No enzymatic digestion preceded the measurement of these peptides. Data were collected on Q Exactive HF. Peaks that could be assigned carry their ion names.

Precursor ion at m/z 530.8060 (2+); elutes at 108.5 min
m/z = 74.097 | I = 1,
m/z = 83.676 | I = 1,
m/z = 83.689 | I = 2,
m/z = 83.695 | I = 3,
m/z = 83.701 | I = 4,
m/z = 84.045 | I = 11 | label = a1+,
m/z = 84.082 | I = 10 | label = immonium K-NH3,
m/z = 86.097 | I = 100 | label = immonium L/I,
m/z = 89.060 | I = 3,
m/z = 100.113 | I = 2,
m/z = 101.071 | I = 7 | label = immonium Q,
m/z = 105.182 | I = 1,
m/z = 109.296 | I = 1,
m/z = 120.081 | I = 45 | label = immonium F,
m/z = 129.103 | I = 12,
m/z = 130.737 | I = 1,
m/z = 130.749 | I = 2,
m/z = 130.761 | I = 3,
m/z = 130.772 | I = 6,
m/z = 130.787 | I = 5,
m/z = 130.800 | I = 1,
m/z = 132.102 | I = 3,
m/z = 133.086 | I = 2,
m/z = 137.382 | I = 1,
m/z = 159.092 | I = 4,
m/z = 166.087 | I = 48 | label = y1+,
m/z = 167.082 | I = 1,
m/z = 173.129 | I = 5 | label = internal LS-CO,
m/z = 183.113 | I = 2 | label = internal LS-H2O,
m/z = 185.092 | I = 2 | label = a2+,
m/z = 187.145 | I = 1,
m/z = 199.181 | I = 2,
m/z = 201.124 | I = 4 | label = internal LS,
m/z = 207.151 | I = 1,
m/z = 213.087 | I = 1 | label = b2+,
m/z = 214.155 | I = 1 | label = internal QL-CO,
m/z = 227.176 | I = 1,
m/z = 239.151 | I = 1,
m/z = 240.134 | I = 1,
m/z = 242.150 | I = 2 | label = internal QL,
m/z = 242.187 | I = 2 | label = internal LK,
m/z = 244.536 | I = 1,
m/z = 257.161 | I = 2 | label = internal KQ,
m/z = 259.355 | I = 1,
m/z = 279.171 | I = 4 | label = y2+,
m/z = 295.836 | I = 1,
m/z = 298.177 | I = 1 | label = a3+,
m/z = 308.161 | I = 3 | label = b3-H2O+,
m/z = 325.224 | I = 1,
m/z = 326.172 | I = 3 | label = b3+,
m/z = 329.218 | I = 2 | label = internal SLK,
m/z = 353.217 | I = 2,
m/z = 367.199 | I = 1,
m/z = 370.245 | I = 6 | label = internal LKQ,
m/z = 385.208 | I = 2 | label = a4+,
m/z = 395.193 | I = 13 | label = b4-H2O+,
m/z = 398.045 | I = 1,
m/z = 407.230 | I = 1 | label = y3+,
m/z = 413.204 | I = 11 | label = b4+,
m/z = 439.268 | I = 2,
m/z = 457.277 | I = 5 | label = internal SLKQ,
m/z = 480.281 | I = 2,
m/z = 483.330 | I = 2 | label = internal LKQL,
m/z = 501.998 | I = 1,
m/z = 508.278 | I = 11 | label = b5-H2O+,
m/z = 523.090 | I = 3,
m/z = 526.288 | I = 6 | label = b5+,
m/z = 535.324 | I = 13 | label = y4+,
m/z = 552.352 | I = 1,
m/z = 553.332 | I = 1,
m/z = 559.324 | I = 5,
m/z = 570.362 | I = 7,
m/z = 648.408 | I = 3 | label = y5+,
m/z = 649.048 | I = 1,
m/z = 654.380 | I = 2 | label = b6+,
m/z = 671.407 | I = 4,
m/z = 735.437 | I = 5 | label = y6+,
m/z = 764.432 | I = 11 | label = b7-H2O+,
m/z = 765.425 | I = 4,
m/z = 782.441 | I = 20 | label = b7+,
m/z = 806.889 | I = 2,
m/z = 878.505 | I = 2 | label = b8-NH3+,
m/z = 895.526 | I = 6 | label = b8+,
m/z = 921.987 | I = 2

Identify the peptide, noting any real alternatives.
1. (-17.03)-QTLSLKQLF 99%

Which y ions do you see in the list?
y1, y2, y3, y4, y5 and y6.

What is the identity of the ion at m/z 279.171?
The ion y2+ accounts for m/z 279.171: the last 2 residues (LF), charge 1+.